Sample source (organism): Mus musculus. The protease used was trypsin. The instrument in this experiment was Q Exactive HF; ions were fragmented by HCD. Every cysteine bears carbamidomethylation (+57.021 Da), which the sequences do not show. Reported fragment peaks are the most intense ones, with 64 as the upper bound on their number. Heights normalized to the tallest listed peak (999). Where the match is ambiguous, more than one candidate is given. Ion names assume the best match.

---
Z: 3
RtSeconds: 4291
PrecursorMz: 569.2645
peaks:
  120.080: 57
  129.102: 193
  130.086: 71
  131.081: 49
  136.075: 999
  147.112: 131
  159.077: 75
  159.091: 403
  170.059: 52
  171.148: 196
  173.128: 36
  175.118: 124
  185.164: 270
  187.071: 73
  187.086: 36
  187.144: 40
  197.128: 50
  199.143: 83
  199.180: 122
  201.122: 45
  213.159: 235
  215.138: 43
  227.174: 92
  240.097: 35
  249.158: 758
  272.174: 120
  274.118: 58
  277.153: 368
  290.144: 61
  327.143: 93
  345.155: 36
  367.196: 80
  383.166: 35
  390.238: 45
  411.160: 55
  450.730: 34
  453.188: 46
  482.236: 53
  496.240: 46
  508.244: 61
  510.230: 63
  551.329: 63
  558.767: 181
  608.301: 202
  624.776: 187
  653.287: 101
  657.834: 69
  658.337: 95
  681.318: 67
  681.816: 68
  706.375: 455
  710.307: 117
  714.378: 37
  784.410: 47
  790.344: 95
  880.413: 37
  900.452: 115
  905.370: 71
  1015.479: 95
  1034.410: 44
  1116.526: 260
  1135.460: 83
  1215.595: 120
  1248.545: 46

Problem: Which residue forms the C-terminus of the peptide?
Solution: The residue is arginine (R).

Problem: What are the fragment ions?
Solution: y(1) +R 175.118, y(2) +D 290.144, y(5) +SFE 653.287, y(5) 2+ 327.143, y(6) +H 790.344, y(7) +D 905.370, y(7) 2+ 453.188, y(8) +E 1034.410, y(9) +T 1135.460, y(10) +L 1248.545, y(10) 2+ 624.776, y(11) 2+ +I 681.318, b(2) +AS 159.077, b(3) +W 345.155, a(2) 131.081, Imm-F 120.080, Imm-W 159.091, y(11) 2+ isotope 681.816

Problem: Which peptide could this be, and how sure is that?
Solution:
1) ASWILTEDHSFEDR, probability 99%
Likely co-fragmented peptide: YLIVVTDGHPLEGYK/3 at m/z 568.64, with y(1) 147.112, b(2) 277.153, y(3) 367.196, b(3) 390.238, y(4) 496.240, y(6) 706.375, y(8) 900.452, y(9) 1015.479, y(10) 1116.526, y(11) 1215.595